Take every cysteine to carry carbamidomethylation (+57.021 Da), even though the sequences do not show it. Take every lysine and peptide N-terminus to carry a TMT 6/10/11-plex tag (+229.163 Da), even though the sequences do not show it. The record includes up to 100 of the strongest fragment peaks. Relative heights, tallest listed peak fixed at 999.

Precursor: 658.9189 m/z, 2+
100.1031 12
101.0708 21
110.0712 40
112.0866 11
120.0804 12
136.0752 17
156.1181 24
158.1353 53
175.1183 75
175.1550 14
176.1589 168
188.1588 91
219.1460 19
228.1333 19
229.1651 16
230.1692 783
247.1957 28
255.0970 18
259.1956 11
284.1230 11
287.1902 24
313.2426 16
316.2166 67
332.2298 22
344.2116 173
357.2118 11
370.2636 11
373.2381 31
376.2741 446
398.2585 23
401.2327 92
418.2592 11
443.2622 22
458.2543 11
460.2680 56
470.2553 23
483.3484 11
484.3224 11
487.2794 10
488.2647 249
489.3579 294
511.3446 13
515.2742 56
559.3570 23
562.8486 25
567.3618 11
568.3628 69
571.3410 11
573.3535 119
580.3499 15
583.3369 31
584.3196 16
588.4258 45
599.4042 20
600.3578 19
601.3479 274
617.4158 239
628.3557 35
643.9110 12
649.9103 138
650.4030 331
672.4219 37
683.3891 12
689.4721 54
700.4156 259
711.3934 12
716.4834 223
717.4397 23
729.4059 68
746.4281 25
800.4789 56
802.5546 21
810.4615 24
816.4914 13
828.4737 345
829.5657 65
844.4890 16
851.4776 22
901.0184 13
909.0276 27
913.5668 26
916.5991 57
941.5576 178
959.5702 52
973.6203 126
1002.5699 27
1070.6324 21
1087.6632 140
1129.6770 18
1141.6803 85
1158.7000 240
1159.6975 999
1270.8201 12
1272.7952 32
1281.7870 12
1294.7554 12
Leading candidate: NGSIVQLK, very high, 99%
Chemical formula: C53[13C]8H107N13[15N]2O16
Calculated mass: 1315.8229 Da
Mass error: +0.2 ppm
Explained intensity: 61%
Bonds covered: 7 of 7
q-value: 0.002
Protein match: Tudor domain-containing protein (NEMVEDRAFT_v1g247841, A7SWQ8)
Position in protein: 14-21
Protein's organism: Nematostella vectensis
Assigned peaks: 101.0708 = imm. Q, 228.1333 = int(VQ), 230.1692 = intact tag, 316.2166 = a1, 344.2116 = b1, 357.2118 = int(GSIV), 373.2381 = a2, 376.2741 = y1, 401.2327 = b2, 460.2680 = a3, 470.2553 = b3-H2O, 488.2647 = b3, 489.3579 = y2, 573.3535 = a4, 583.3369 = b4-H2O, 584.3196 = b4-NH3, 599.4042 = y3-H2O, 601.3479 = b4, 617.4158 = y3, 649.9103 = p-H2O++, 650.4030 = p-NH3++, 672.4219 = a5, 683.3891 = b5-NH3, 700.4156 = b5, 716.4834 = y4, 800.4789 = a6, 810.4615 = b6-H2O, 828.4737 = b6, 829.5657 = y5, 913.5668 = a7, 916.5991 = y6, 941.5576 = b7, 973.6203 = y7

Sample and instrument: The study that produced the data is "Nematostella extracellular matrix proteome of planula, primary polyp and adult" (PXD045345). Sample from Nematostella vectensis. Experimental condition: material: decellularized mesoglea (extracellular matrix). The digest was prepared with trypsin. The measurements were made on Q Exactive.